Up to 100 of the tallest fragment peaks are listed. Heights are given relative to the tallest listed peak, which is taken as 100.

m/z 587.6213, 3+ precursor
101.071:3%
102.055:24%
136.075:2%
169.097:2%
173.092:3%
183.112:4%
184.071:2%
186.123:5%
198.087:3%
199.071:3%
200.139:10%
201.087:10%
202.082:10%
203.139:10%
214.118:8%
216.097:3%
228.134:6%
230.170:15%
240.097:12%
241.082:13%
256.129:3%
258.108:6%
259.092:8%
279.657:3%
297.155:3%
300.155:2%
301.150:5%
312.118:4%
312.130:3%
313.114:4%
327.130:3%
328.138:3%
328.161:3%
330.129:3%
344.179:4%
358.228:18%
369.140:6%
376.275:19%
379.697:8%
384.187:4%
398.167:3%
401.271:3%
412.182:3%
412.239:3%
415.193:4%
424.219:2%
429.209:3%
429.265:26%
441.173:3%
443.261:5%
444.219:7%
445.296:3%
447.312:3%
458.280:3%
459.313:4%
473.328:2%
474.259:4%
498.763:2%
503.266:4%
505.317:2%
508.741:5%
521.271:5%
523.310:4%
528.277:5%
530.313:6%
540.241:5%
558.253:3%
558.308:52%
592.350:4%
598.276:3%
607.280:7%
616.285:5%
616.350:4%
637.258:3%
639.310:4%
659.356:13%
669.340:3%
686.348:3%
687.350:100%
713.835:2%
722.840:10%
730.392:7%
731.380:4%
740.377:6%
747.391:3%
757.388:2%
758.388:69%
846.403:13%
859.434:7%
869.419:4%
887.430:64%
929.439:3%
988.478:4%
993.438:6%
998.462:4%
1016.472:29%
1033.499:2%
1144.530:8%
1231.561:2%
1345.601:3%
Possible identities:
- (tmt)-QAEEAEEQSNVNLA [very strong]
Modifications: a TMT 6/10/11-plex tag on the N-terminus
Calculated monoisotopic mass: 1759.8427 Da
Precursor error: -0.4 ppm
Peptide ends: one end was not made by the enzyme
Residues whose order the peaks leave open: V11-N12, L13-A14
Marked peaks: y2 (203.14), b1 (358.23), b2 (429.27), b3 (558.31), b4 (687.35), b5 (758.39), b6 (887.43), b7 (1016.47), b8 (1144.53), b9 (1231.56), b10 (1345.60), y3-NH3 (300.16), b2-NH3 (412.24), b4-H2O (669.34), b5-H2O (740.38), b6-H2O (869.42), b7-H2O (998.46), a2 (401.27), a3 (530.31), a4 (659.36), a5 (730.39), a6 (859.43), a7 (988.48), int AE-CO (173.09), int SN-H2O (184.07), int NV-CO (186.12), int QS-H2O (198.09), int NL-CO (200.14), int AE (201.09), int SN (202.08), int NV (214.12), int QS (216.10), int NL (228.13), int EQ-H2O (240.10), int EE-H2O (241.08), int EQ (258.11), int EE (259.09), int SNV (301.15), int AEE-H2O (312.12), int NVN (328.16), int AEE (330.13), int SNVN (415.19), int QSNV (429.21), Imm-Q (101.07), Imm-E (102.06), tag ion (230.17)

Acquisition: Source species: Mus musculus. The sample: strain: C57BL/6J; material: quadriceps muscle; extract: TiO2 phosphopeptide enrichment (acetyl-lysine flow-through); sex: male; mixed groups: young, aged, aged + Corylin, pooled reference. Proteins were cut into peptides with trypsin. Acquisition instrument: Orbitrap Fusion Lumos.